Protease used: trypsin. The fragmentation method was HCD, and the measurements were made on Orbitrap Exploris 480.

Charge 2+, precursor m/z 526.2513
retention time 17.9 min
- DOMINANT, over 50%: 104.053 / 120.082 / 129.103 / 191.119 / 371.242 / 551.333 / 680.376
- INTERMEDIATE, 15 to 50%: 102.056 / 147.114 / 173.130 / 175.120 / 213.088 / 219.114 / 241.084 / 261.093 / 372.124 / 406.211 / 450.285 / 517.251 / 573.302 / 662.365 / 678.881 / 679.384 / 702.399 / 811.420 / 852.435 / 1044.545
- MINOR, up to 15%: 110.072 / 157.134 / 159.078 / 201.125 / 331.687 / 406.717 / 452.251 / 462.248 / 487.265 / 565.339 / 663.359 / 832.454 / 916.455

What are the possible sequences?
1. [-17.0265]-QEMETFRK [0.99]

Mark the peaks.
102.056 imm. E, 104.053 imm. M, 120.082 imm. F, 129.103 y(1)-18, 147.114 y(1), 213.088 a(2), 241.084 b(2), 261.093 EM internal, 331.687 y(5)-18^2+, 372.124 b(3), 406.211 y(6)^2+, 450.285 y(3), 517.251 precursor-18^2+, 551.333 y(4), 662.365 y(5)-18, 680.376 y(5), 811.420 y(6)

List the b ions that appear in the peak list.
b2 and b3.

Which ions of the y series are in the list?
y1, y3, y4, y5 and y6.

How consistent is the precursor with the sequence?
A theoretical m/z of 526.2475 puts the error at +7.2 ppm.